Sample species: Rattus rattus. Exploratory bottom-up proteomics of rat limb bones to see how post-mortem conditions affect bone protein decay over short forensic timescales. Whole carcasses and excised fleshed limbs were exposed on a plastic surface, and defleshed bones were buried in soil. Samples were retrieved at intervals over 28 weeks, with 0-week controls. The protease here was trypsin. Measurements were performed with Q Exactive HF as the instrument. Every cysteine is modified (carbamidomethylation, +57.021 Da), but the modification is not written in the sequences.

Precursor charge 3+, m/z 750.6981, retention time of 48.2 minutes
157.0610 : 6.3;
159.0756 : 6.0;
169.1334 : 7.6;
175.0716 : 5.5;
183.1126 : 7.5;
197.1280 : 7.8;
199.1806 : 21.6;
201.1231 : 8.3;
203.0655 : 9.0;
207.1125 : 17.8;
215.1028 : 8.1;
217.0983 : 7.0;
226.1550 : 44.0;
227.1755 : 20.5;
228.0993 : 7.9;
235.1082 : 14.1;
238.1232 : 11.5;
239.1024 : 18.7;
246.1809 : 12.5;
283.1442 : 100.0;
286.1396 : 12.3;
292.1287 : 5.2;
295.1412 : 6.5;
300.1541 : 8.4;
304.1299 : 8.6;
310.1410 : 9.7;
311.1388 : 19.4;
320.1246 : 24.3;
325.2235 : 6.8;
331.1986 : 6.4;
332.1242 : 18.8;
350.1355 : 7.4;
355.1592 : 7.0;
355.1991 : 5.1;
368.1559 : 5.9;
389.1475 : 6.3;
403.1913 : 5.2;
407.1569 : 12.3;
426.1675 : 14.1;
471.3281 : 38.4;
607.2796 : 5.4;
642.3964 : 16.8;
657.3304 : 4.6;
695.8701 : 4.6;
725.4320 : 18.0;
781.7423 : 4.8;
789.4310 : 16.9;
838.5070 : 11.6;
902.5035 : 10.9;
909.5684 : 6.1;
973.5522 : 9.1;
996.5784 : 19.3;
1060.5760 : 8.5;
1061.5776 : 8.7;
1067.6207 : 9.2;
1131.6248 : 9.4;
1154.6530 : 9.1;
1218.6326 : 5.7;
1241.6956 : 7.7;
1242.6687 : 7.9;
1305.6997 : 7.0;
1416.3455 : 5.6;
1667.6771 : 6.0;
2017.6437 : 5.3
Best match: YFDSFGDLSSASAIM(ox)GNPKVK (confidence 0.99)
Mods: oxidation on M15 | Formula: C100H152N24O33S | Precursor error: +2.2 ppm | Intensity explained: 53% | Bond coverage: 12 of 20
Assignments: 246.1809 [y2], 471.3281 [y4], 642.3964 [y6], 789.4310 [y7], 902.5035 [y8], 973.5522 [y9], 1060.5760 [y10], 1131.6248 [y11], 1218.6326 [y12], 1305.6997 [y13], 311.1388 [b2], 426.1675 [b3], 725.4320 [y7-CH4SO], 996.5784 [y10-CH4SO], 1067.6207 [y11-CH4SO], 1154.6530 [y12-CH4SO], 283.1442 [a2], 286.1396 [internal GDL], 292.1287 [internal SFG], 320.1246 [internal FGD], 325.2235 [internal PKV], 332.1242 [internal FDS-H2O], 350.1355 [internal FDS], 407.1569 [internal DSFG], 1061.5776 [y10 13C]